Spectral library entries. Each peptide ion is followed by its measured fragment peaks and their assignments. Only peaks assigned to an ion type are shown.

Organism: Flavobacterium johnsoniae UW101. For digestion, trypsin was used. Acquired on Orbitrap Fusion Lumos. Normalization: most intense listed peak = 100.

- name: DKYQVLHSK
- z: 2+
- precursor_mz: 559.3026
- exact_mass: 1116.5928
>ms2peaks
110.071 <13> [imm. H]
129.102 <98> [y_1-H2O+]
130.086 <12> [y_1-NH3+]
136.075 <9> [imm. Y]
147.113 <11> [y_1+]
225.098 <9> [HS internal]
226.119 <51> [b_2-H2O+]
227.103 <10> [b_2-NH3+]
234.145 <41> [y_2+]
244.129 <32> [b_2+]
251.151 <11> [LH internal]
353.193 <13> [y_3-H2O+]
371.204 <36> [y_3+]
389.182 <15> [b_3-H2O+]
407.194 <21> [b_3+]
484.288 <29> [y_4+]
501.791 <18> [y_8++]
550.298 <11> [precursor-H2O++]
583.357 <25> [y_5+]
694.389 <22> [y_6-NH3+]
711.416 <33> [y_6+]
747.402 <7> [b_6+]
856.469 <13> [y_7-H2O+]
874.479 <100> [y_7+]
884.463 <16> [b_7+]
Confidence: firm

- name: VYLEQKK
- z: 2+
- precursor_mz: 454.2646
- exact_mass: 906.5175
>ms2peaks
101.070 <7> [imm. Q]
129.102 <58> [y_1-H2O+]
130.085 <5> [y_1-NH3+]
136.075 <93> [imm. Y]
147.112 <9> [y_1+]
215.138 <3> [LE-CO internal]
235.143 <100> [a_2+]
243.133 <5> [LE internal]
249.159 <12> [YL-CO internal]
257.160 <11> [QK internal]
257.196 <5> [y_2-H2O+]
258.108 <5> [EQ internal]
263.138 <26> [b_2+]
275.207 <18> [y_2+]
277.154 <6> [YL internal]
323.199 <4> [y_5++]
371.191 <7> [LEQ internal]
385.255 <9> [y_3-H2O+]
386.203 <3> [EQK internal]
386.238 <14> [y_3-NH3+]
403.265 <13> [y_3+]
404.731 <16> [y_6++]
406.197 <4> [YLE internal]
514.297 <11> [y_4-H2O+]
532.307 <24> [y_4+]
645.390 <95> [y_5+]
808.453 <57> [y_6+]
Confidence: firm

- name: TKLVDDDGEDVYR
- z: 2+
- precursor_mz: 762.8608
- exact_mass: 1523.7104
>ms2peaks
175.118 <7> [y_1+]
212.138 <11> [b_2-H2O+]
230.149 <54> [b_2+]
325.223 <21> [b_3-H2O+]
343.233 <30> [b_3+]
437.250 <19> [y_3+]
442.301 <8> [b_4+]
552.273 <6> [y_4+]
557.327 <7> [b_5+]
712.339 <11> [y_12++]
738.339 <45> [y_6+]
753.856 <5> [precursor-H2O++]
787.380 <5> [b_7+]
853.364 <25> [y_7+]
968.391 <38> [y_8+]
1066.401 <5> [y_9-NH3+]
1083.417 <80> [y_9+]
1182.485 <83> [y_10+]
1295.569 <100> [y_11+]
Confidence: firm

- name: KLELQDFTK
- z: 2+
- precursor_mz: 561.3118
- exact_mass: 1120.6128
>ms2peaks
120.080 <23> [imm. F]
129.102 <100> [y_1-H2O+]
130.086 <17> [y_1-NH3+]
147.112 <32> [y_1+]
242.186 <9> [b_2+]
248.160 <17> [y_2+]
249.123 <10> [FT internal]
395.228 <21> [y_3+]
510.255 <14> [y_4+]
552.800 <11> [precursor-NH3++]
638.313 <11> [y_5+]
727.398 <15> [b_6+]
751.397 <26> [y_6+]
862.427 <13> [y_7-H2O+]
874.466 <9> [b_7+]
880.439 <72> [y_7+]
975.510 <9> [b_8+]
993.522 <72> [y_8+]
Confidence: firm